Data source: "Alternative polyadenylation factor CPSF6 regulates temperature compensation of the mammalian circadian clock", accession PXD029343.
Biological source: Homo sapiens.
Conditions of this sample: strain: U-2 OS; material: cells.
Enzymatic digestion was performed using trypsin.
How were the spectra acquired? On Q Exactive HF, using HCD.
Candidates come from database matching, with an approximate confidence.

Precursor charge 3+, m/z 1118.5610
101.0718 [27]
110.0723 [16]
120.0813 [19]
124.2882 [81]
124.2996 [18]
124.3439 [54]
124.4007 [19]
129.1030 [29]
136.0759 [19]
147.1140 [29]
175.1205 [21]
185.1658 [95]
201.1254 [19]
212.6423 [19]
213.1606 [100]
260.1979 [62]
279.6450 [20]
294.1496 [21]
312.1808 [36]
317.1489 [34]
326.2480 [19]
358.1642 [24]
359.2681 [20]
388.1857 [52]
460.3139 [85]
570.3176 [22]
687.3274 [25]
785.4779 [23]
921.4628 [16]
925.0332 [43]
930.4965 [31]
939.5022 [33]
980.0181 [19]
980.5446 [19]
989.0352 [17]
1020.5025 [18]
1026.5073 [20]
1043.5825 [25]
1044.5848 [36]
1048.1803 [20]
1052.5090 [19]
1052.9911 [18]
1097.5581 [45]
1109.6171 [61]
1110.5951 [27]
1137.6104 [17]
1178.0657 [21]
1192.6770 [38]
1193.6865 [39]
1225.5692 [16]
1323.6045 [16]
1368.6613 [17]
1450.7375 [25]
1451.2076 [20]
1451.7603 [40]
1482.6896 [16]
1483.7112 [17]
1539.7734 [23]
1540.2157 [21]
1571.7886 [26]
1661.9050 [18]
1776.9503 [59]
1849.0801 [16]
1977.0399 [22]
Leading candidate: VILEDVAM(ox)LHIKPDQFTYTSDHFETIM(ox)K
Match confidence: 0.90
Alternative assignments: none in contention
Modifications: oxidation on M8 and oxidation on M27
Elemental formula: C151H233N35O47S2
Precursor mass error: +7.5 ppm
Explained intensity: 28%
Backbone bonds with an ion: 8 of 27
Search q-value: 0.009
From protein: Bifunctional glutamate/proline--tRNA ligase (EPRS1, P07814)
Observed mass: 3352.661 Da
Residues the ladder does not order: V1-I2, E4-D5, V6-H10, K12-D21, H22-I26
Assignments: immonium Q 101.07; immonium H 110.07; immonium F 120.08; y1-H2O 129.10; immonium Y 136.08; y1 147.11; a2 185.17; b2 213.16; y2 294.15; b3 326.25; internal LED 358.16; b5 570.32; y7 921.46; y17-CH4SO(2+) 1020.50; y17(2+) 1052.51; a10 1109.62; b10 1137.61
Likely also present: STQAPLIIRPDSGNPLDTVLK [z=2] - y2 260.20; b3 317.15; y3 359.27; b4 388.19; y4 460.31; y10 1043.58; b11 1192.68